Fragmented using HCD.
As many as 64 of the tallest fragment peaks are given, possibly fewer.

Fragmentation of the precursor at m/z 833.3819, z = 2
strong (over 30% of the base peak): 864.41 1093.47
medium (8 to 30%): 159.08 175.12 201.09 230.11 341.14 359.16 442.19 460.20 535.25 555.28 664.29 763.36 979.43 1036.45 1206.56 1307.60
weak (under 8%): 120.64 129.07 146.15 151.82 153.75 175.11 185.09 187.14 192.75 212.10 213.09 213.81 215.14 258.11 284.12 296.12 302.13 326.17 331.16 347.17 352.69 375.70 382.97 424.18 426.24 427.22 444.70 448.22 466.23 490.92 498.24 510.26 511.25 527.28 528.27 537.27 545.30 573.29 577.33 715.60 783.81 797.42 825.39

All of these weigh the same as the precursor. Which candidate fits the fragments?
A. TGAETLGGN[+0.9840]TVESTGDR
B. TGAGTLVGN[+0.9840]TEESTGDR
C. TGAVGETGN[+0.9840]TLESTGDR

A.

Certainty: secure, 99%
Assignments:
int. GA 129.07
b2 159.08
y1 175.12
int. TL-CO 187.14
int. AE 201.09
b3-H2O 212.10
int. TL 215.14
b3 230.11
int. GAE 258.11
int. AET-H2O 284.12
int. AET 302.13
a4 331.16
b4-H2O 341.14
y3 347.17
b4 359.16
b5-H2O 442.19
y4 448.22
b5 460.20
y5 535.25
b6-H2O 555.28
b6 573.29
y6 664.29
y7 763.36
y8 864.41
y9 979.43
y10 1036.45
y11 1093.47
y12 1206.56
y13 1307.60